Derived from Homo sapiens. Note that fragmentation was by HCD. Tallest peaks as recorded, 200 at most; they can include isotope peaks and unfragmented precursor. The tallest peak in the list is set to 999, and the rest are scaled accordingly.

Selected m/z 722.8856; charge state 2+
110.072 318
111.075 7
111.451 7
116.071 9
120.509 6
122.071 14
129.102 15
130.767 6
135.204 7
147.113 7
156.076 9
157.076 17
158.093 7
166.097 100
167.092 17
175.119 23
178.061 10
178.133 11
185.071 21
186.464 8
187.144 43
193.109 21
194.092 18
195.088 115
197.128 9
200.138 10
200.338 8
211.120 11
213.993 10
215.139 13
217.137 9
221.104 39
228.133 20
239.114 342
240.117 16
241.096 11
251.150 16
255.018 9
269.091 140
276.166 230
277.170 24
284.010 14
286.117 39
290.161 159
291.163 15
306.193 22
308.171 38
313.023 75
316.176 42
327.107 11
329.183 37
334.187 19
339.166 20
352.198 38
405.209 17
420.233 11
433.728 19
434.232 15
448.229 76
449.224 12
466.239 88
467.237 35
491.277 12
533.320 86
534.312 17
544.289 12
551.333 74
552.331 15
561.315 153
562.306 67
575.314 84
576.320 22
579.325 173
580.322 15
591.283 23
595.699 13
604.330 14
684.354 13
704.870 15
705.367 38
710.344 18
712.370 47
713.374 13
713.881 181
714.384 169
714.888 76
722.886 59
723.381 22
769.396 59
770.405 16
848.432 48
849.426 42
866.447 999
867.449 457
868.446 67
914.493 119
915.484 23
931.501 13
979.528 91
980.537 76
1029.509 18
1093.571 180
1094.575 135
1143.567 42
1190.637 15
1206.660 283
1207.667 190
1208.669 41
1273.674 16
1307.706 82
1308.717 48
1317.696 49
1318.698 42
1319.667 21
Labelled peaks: y1 = 175.119; y2 = 276.166; y3 = 405.209; y5 = 575.314; y6 = 712.370; y7 = 769.396; y8 = 866.447; y8++ = 433.728; y9 = 979.528; y10 = 1093.571; y11 = 1206.660; y12 = 1307.706; b2 = 239.114; b3 = 352.198; b4 = 466.239; b5 = 579.325; y1-NH3 = 158.093; y8-H2O = 848.432; b2-H2O = 221.104; b3-H2O = 334.187; b4-H2O = 448.229; b5-H2O = 561.315; a2 = 211.120; a5 = 551.333; precursor-H2O++ = 713.881; precursor++ = 722.886; int GH-CO = 167.092; int TL-CO = 187.144; int GH = 195.088; int TL-H2O = 197.128; int LN-CO = 200.138; int TL = 215.139; int LN = 228.133; int HGL = 308.171; int TLN = 329.183; immonium H = 110.072; immonium H M+1 = 111.075; b2 M+1 = 240.117; y2 M+1 = 277.170; y8++ M+1 = 434.232; y5 M+1 = 576.320; b5 M+1 = 580.322; y6 M+1 = 713.374; precursor-H2O++ M+1 = 714.384; precursor-H2O++ M+2 = 714.888; precursor++ M+1 = 723.381; y7 M+1 = 770.405; y8 M+1 = 867.449; y8 M+2 = 868.446; y9 M+1 = 980.537; y10 M+1 = 1094.575; y11 M+1 = 1207.667; y11 M+2 = 1208.669; y12 M+1 = 1308.717
ID: HTLNLPGHGLETR (prob. 99%)
Mods: none | Calculated mass: 1443.7583 Da | Explained intensity: 76% | From protein: Kallistatin (SERPINA4, P29622) | Organism: Homo sapiens | Precursor neutral mass: 1443.757 Da